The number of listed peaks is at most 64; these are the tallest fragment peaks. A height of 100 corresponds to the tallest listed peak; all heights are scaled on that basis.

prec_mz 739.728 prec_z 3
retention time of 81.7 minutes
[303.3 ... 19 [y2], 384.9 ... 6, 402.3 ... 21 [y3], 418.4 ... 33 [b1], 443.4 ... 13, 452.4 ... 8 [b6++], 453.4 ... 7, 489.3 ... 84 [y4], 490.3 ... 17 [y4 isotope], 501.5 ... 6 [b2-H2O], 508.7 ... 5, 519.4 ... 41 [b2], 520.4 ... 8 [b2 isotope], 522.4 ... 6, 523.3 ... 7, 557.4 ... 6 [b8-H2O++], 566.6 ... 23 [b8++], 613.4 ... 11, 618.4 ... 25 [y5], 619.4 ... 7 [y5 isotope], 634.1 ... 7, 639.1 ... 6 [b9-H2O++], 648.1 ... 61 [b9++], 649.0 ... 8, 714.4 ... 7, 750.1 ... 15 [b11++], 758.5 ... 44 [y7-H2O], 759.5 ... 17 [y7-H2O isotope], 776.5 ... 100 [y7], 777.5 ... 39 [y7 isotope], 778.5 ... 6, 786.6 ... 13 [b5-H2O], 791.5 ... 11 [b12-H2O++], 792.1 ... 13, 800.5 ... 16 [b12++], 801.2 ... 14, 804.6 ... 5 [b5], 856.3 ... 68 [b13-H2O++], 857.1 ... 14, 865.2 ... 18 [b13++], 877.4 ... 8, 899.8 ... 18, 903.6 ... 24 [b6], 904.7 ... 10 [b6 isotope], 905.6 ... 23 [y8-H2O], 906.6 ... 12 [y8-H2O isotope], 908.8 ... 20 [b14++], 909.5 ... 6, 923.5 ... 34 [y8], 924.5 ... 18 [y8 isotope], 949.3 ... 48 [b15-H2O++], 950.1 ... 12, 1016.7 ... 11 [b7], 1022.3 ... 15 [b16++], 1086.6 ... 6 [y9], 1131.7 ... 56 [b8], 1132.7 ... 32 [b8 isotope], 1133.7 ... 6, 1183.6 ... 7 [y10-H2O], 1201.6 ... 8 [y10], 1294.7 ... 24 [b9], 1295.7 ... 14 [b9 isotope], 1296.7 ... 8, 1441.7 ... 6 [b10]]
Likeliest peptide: [iTRAQ8plex]-LTPTSVLDYFGTESVQR (prob. 0.99)
Modified residues: an iTRAQ 8-plex tag on the N-terminus
Calculated mass: 2216.1632 Da
Matched intensity: 86%
Bond coverage: 14 of 16
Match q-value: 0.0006
Observed mass: 2216.162 Da
Order taken from the database: P3-S5

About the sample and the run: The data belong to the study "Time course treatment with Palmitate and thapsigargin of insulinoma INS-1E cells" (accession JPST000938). Sample source (organism): Rattus rattus. Sample details: material: INS-1E insulinoma cells; strain: INS-1E. Protease: trypsin. MS instrument: LTQ Orbitrap Velos | fragmentation: CID. The fragment scans are low resolution (about ±0.5 m/z).